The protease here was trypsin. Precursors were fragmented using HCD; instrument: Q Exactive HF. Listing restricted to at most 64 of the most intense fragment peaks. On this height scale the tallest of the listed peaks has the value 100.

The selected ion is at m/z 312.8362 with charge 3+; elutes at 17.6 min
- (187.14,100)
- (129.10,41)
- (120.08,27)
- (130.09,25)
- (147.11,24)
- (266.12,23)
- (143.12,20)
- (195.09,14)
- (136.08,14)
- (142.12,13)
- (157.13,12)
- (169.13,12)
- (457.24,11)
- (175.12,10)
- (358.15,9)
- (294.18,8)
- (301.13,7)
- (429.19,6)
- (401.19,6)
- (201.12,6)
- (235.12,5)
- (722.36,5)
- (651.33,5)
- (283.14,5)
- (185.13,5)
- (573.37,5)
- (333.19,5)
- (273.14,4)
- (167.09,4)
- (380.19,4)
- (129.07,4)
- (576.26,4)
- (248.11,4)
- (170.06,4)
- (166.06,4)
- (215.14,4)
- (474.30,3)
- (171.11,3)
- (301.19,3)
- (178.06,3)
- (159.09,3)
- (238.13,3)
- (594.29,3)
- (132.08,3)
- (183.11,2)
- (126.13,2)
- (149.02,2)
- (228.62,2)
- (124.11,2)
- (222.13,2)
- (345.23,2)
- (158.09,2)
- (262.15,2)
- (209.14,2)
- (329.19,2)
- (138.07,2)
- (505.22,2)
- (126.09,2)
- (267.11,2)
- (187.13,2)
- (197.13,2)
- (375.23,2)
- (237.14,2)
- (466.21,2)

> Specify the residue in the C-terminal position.
Lysine, i.e. K.

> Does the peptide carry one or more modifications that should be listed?
Nope.

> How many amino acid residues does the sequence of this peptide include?
Peptide length = 8 residues.

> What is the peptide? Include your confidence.
1. TIAGHYFK (prob. 95%)

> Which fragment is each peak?
y1 = 147.11, y2 = 294.18, y3 = 457.24, y5 = 651.33, y6 = 722.36, b2 = 215.14, y1-H2O = 129.10, y1-NH3 = 130.09, b2-H2O = 197.13, a2 = 187.14, int(AG) = 129.07, int(IA-CO) = 157.13, int(GH-CO) = 167.09, int(IA) = 185.13, int(GH) = 195.09, int(AGH) = 266.12, int(HY-CO) = 273.14, int(HY) = 301.13, int(GHY) = 358.15, int(AGHY) = 429.19, int(GHYF) = 505.22, F immonium = 120.08, Y immonium = 136.08

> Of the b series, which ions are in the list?
b2.

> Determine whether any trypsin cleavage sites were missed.
No.

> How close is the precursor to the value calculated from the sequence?
The expected m/z is 312.8361, making the error +0.3 ppm.

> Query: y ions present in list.
y1, y2, y3, y5 and y6.